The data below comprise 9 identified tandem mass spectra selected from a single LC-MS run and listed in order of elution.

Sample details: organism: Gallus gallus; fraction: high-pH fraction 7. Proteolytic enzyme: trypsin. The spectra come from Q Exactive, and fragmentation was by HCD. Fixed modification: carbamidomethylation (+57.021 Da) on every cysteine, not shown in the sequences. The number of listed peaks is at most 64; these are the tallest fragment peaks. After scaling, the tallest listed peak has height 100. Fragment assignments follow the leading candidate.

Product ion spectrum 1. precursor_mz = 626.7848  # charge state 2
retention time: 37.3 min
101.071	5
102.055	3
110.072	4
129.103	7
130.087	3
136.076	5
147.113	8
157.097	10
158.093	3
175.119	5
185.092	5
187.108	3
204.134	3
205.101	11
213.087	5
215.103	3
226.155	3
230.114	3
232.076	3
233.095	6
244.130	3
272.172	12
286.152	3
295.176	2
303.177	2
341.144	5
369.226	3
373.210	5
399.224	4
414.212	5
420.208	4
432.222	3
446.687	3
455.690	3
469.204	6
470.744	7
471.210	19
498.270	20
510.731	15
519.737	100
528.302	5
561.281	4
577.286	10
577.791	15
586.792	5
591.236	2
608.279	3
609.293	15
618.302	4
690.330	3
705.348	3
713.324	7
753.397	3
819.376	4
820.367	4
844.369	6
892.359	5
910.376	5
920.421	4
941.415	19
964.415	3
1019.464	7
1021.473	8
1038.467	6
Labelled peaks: 102.06 = E immonium, 110.07 = H immonium, 129.10 = y1-H2O, 130.09 = y1-NH3, 147.11 = y1, 185.09 = int(DP-CO), 187.11 = a2, 213.09 = int(DP), 215.10 = b2, 471.21 = y9++, 510.73 = y10-H2O++, 519.74 = y10++, 713.32 = y7, 844.37 = y8, 941.42 = y9, 1038.47 = y10
Peptide call: VDPPMGEEGGHK, probability 90%
Mods: none
Bonds covered: 5 of 11
Observed mass: 1251.555 Da
Residues whose order the peaks leave open: V1-D2, G6-H11

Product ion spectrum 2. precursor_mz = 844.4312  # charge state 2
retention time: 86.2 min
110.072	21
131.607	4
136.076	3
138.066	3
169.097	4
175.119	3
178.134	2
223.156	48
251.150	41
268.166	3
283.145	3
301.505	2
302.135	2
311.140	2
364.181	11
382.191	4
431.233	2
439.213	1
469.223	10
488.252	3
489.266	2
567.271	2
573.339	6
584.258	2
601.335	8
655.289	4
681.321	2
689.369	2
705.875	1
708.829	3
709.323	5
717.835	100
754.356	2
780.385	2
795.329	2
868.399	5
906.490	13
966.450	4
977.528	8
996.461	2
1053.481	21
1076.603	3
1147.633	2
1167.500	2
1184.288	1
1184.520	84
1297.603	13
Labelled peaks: 110.07 = H immonium, 136.08 = Y immonium, 175.12 = y1, 283.15 = a2, 311.14 = b2, 431.23 = y3, 489.27 = y8++, 689.37 = y12++, 906.49 = y7, 977.53 = y8, 1076.60 = y9, 1147.63 = y10
Peptide call: FYTEAVAPHLQQQR, probability 90%
Mods: none
Bonds covered: 7 of 13
Observed mass: 1686.848 Da
Residues whose order the peaks leave open: F1-Y2, T3-E4, P8-Q11

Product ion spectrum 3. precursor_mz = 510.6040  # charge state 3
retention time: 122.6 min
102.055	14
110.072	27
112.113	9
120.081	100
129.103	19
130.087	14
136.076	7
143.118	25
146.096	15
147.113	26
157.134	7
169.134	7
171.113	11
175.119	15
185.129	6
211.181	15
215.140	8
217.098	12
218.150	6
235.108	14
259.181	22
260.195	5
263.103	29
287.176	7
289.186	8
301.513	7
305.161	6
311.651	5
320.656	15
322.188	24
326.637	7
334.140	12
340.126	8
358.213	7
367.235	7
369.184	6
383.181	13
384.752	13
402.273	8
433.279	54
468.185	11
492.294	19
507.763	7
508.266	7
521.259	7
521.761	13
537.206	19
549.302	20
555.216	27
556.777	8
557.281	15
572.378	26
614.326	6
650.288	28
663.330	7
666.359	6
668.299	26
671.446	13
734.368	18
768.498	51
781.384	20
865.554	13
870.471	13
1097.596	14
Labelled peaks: 110.07 = H immonium, 120.08 = F immonium, 129.10 = y1-H2O, 130.09 = y1-NH3, 147.11 = y1, 235.11 = a2, 260.20 = y2, 263.10 = b2, 334.14 = b3, 340.13 = int(SDH), 549.30 = y11++, 556.78 = b11++, 870.47 = y8, 1097.60 = y11
Peptide call: FDAVGGLSDHISALK, probability 99%
Mods: none
Bonds covered: 7 of 14
Observed mass: 1528.790 Da
Residues whose order the peaks leave open: F1-D2, G5-L7, S8-I11, S12-A13

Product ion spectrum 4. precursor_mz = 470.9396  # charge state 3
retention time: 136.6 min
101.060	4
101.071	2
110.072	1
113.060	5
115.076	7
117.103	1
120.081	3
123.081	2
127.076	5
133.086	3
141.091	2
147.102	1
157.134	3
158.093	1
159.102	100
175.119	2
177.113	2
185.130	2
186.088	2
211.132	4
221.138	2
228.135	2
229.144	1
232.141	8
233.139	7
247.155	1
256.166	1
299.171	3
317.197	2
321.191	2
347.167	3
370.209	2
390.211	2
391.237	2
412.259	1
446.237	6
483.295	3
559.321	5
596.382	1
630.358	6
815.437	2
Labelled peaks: 101.07 = Q immonium, 158.09 = y1-NH3, 175.12 = y1, 228.14 = b2, 232.14 = y2, 256.17 = int(AIA), 299.17 = b3, 347.17 = y3, 370.21 = int(AIGQ), 412.26 = b4, 446.24 = y4, 483.30 = b5, 559.32 = y5, 596.38 = b6, 630.36 = y6, 815.44 = y8
Peptide call: VQAIAIGQALVDGR, probability 99%
Mods: none
Bonds covered: 11 of 13
Observed mass: 1409.797 Da
Residues whose order the peaks leave open: V1-Q2, G7-Q8

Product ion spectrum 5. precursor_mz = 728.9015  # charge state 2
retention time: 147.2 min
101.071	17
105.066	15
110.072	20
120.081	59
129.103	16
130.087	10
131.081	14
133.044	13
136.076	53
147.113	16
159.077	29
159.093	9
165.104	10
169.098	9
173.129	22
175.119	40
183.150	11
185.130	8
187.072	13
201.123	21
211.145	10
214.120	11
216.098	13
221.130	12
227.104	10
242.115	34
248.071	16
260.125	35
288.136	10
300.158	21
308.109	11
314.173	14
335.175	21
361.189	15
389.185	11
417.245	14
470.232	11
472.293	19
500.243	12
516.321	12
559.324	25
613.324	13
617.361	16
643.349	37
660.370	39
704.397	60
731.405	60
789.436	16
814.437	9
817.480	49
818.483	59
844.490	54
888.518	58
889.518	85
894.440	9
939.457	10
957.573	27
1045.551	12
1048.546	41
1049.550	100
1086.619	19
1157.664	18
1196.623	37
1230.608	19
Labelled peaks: 159.08 = a2, 175.12 = y1, 187.07 = b2, 242.12 = int(ATS-H2O), 260.13 = int(ATS), 300.16 = b3, 314.17 = int(EIA), 472.29 = y4, 500.24 = b5, 559.32 = y5, 613.32 = b6, 643.35 = y6-NH3, 660.37 = y6, 731.41 = y7, 844.49 = y8, 957.57 = y9, 1086.62 = y10, 1157.66 = y11
Peptide call: GEIAELLATSPSIR, probability 99%
Mods: none
Bonds covered: 10 of 13
Observed mass: 1455.788 Da
Residues whose order the peaks leave open: G1-E2, P11-I13

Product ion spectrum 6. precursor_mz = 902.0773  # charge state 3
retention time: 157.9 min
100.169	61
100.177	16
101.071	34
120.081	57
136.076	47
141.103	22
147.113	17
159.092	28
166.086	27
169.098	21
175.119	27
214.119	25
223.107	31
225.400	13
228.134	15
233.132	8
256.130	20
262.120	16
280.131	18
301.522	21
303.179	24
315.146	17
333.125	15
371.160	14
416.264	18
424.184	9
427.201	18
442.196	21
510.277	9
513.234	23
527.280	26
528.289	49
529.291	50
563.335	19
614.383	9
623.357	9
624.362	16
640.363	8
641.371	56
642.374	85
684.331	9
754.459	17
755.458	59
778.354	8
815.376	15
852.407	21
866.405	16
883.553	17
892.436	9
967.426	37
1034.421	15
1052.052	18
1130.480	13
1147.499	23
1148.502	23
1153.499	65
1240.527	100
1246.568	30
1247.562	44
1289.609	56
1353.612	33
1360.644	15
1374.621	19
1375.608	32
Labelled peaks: 101.07 = Q immonium, 120.08 = F immonium, 136.08 = Y immonium, 159.09 = W immonium, 175.12 = y1, 214.12 = b2, 303.18 = y2, 333.13 = int(GQM[Oxidation]), 416.26 = y3, 563.34 = y4, 778.35 = b6, 852.41 = y6, 967.43 = y7, 1153.50 = y9, 1240.53 = y10, 1353.61 = y11
Peptide call: VNWQSYLQGQM[Oxidation]ISGEDCEFIQR, probability 99%
Mods: oxidation on M11
Bonds covered: 11 of 21
Observed mass: 2703.210 Da
Residues whose order the peaks leave open: V1-N2, W3-Y6, L7-M11, G14-E15, C17-E18

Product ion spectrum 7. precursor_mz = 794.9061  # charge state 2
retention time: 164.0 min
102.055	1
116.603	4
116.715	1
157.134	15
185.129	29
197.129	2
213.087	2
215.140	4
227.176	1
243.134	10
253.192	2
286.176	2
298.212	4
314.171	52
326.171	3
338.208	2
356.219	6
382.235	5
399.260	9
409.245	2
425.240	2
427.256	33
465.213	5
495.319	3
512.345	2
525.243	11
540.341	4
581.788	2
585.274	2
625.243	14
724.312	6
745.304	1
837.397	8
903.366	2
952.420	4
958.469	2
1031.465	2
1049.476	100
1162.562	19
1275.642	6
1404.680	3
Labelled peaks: 102.06 = E immonium, 157.13 = a2, 185.13 = b2, 213.09 = int(PD), 215.14 = int(LE-CO), 227.18 = int(IL), 243.13 = int(LE), 286.18 = a3, 314.17 = b3, 326.17 = int(LPD), 338.21 = int(LEI-H2O), 356.22 = int(LEI), 399.26 = a4, 409.25 = b4-H2O, 425.24 = int(PDLV), 427.26 = b4, 465.21 = y4, 512.35 = a5, 525.24 = y9++, 540.34 = b5, 581.79 = y10++, 585.27 = int(PDLVC), 625.24 = y5, 724.31 = y6, 745.30 = int(PDLVCC), 837.40 = y7, 952.42 = y8, 1031.47 = y9-H2O, 1049.48 = y9, 1162.56 = y10, 1275.64 = y11, 1404.68 = y12
Peptide call: ALEILPDLVCCSAK, probability 99%
Mods: only the fixed ones
Bonds covered: 9 of 13
Observed mass: 1587.798 Da
Residues whose order the peaks leave open: A1-L2, C11-K14

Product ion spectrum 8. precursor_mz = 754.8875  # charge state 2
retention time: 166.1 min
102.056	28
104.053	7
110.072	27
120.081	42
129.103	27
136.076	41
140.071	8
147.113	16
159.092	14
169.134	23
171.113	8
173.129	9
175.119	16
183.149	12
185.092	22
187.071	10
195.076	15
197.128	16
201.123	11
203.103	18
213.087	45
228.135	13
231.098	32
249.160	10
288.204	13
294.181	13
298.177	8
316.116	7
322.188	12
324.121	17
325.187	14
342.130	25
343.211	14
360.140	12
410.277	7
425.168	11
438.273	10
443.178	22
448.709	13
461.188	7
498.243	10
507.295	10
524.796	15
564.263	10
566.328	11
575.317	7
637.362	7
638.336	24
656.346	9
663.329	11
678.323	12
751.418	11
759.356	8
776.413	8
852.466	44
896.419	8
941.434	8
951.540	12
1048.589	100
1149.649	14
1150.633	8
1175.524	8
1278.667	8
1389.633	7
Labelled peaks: 102.06 = a1, 104.05 = M immonium, 120.08 = F immonium, 129.10 = y1-H2O, 147.11 = y1, 169.13 = int(PV-CO), 173.13 = int(VT-CO), 197.13 = int(PV), 201.12 = int(VT), 203.10 = a2, 213.09 = b2-H2O, 231.10 = b2, 294.18 = y2, 298.18 = int(TPV), 342.13 = b3-H2O, 360.14 = b3, 443.18 = b4-H2O, 461.19 = b4, 507.30 = y4, 524.80 = y9++, 575.32 = y10++, 638.34 = y5, 656.35 = int(PVTIMN), 751.42 = y6, 852.47 = y7, 951.54 = y8, 1048.59 = y9, 1278.67 = y11
Peptide call: ETETPVTIMNVFK, probability 99%
Mods: none
Bonds covered: 10 of 12
Observed mass: 1507.760 Da
Residues whose order the peaks leave open: E1-T2, N10-V11

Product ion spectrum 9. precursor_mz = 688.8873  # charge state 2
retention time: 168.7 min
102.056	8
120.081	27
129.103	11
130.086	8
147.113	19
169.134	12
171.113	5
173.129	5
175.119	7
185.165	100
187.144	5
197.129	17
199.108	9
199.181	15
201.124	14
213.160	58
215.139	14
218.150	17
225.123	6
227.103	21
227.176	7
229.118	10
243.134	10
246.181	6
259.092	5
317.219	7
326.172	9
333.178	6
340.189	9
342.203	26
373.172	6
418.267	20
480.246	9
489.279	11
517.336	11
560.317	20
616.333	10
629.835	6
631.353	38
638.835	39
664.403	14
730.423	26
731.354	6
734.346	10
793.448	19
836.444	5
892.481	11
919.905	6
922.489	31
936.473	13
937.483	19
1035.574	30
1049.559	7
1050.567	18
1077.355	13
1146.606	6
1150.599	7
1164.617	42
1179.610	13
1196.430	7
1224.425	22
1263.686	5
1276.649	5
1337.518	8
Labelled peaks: 102.06 = E immonium, 120.08 = F immonium, 129.10 = y1-H2O, 130.09 = y1-NH3, 147.11 = y1, 171.11 = int(AV), 173.13 = int(VT-CO), 185.17 = a2, 201.12 = int(VT), 213.16 = b2, 215.14 = int(EL-CO), 225.12 = int(EL-H2O), 229.12 = int(VE), 243.13 = int(EL), 246.18 = y2, 259.09 = int(EE), 317.22 = y3, 342.20 = b3, 418.27 = y4, 517.34 = y5, 664.40 = y6, 793.45 = y7, 922.49 = y8, 1035.57 = y9, 1146.61 = y10-H2O, 1164.62 = y10, 1263.69 = y11
Peptide call: LVELEEFVTAVK, probability 99%
Mods: none
Bonds covered: 11 of 11
Observed mass: 1375.760 Da
Residues whose order the peaks leave open: none
Apparently also in the isolation window: DDDSNFHMDFIVAASNLR, 3+, precursor 689.65. Ions: 175.12 = y1, 489.28 = y4, 560.32 = y5, 631.35 = y6, 730.42 = y7, 1077.36 = b9, 1224.43 = b10, 1337.52 = b11